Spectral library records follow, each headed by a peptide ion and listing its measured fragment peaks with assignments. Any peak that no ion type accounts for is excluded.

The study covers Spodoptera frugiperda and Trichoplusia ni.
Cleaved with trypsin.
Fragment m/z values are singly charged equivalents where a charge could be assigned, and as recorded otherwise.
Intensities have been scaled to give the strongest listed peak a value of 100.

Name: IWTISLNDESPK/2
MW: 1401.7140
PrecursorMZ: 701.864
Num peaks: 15
129.102 3 y1-H2O
147.113 3 y1
159.091 7 imm W
244.165 6 y2
272.176 24 a2
300.169 27 b2
331.199 18 y3
383.207 8 b3-H2O
401.220 4 b3
543.277 5 y10-H2O++
802.389 8 y7
889.429 67 y8
1002.503 30 y9
1103.557 100 y10
1256.614 5 b11
Confidence: 99%

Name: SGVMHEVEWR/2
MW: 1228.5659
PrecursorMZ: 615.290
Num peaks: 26
145.060 2 b2
158.093 1 y1-NH3
159.092 2 imm W
175.119 11 y1
226.119 2 b3-H2O
244.130 18 b3
267.109 2 int. HE
269.108 9 int. MH
344.174 2 y2-NH3
361.198 25 y2
398.151 2 int. MHE
484.234 7 a5
490.246 6 y3
493.728 10 y7++
494.231 11 y7++ isotope
512.232 7 b5
543.271 1 y8++
571.782 1 y9++
572.277 2 y4-NH3
589.312 19 y4
641.278 7 b6
718.354 45 y5
740.345 4 b7
855.411 100 y6
869.392 6 b8
986.455 26 y7
Confidence: 99%

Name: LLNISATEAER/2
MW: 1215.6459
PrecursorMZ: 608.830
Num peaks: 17
175.120 6 y1
183.113 2 int. IS-H2O
199.181 30 a2
200.140 17 int. LN-CO
201.123 1 int. IS
227.176 17 b2
228.134 8 int. LN
341.219 29 b3
375.198 5 y3
504.240 3 y4
605.289 11 y5
676.328 23 y6
763.359 100 y7
876.445 28 y8
973.457 6 y9-NH3
990.485 72 y9
1103.570 4 y10
Confidence: 99%

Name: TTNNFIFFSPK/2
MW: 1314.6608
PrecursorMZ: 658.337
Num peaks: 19
120.081 18 imm F
129.102 16 y1-H2O
130.086 37 y1-NH3
147.113 18 y1
175.107 60 a2
203.103 50 b2
229.094 15 int. NN
244.166 73 y2
299.135 9 b3-H2O
331.199 70 y3
375.204 18 int. NFI
376.162 33 int. NNF
431.196 9 b4
478.268 40 y4
625.337 70 y5
738.425 68 y6
885.491 58 y7
999.528 50 y8
1113.576 100 y9
Confidence: 99%

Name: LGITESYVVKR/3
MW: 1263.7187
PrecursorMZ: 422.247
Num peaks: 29
136.076 8 imm Y
143.118 31 a2
171.113 17 b2
175.120 19 y1
187.145 2 int. IT-CO
197.129 2 int. IT-H2O
203.103 15 int. TE-CO
213.089 1 int. TE-H2O
215.139 5 int. IT
231.097 17 int. TE
254.150 5 int. GIT-H2O
272.162 6 int. GIT
300.121 1 int. TES-H2O
303.215 6 y2
318.130 4 int. TES
332.711 2 y5++
402.284 20 y3
431.741 9 y7-H2O++
432.236 5 y7-NH3++
501.352 26 y4
567.320 3 y10-H2O++
664.415 25 y5
734.428 3 y6-NH3
751.448 92 y6
862.488 2 y7-H2O
880.490 51 y7
963.527 8 y8-H2O
981.537 100 y8
1151.647 11 y10
Confidence: 99%